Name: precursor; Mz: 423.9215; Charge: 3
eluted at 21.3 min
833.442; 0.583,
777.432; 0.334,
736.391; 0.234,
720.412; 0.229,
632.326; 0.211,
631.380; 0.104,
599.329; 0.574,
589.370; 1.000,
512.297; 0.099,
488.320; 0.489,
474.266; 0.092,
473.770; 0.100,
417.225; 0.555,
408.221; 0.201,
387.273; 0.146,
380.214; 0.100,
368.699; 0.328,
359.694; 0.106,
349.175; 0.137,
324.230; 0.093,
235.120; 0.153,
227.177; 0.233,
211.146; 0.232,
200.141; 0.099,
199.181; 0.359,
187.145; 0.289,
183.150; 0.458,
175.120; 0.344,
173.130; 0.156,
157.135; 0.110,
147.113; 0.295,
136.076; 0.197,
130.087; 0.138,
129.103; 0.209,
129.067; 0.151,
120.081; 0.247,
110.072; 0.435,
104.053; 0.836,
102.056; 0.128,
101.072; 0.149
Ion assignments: y1 +R (175.120); y4 +SHI (512.297); y5 +S (599.329); y6 +H (736.391); y6++ (368.699); y7 +P (833.442); y7++ (417.225); y8++ +L (473.770); b2 +PL (211.146); b3 +I (324.230); y6-H2O++ (359.694); y7-H2O++ (408.221); a2 (183.150); imm H (110.072)
Proposed peptide: PLILPHSSHIR 99%
Molecular formula: C58H96N18O14
Explained intensity: 40%
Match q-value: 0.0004
Source protein: NADH kinase POS5, mitochondrial (POS5, Q06892)
Taxon: Saccharomyces cerevisiae
Neutral mass: 1268.743 Da
Stretches of unproven order: P1-L2, S8-I10

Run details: The sample under study is from Saccharomyces cerevisiae. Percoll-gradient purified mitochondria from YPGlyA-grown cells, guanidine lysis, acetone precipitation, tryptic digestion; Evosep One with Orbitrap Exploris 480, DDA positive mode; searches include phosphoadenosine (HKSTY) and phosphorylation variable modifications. The sample: material: mitochondria; genotype: fmp40 deletion; method: Orbitrap Exploris 480, DDA positive mode. Enzyme used for proteolysis: trypsin. Fragmentation: HCD.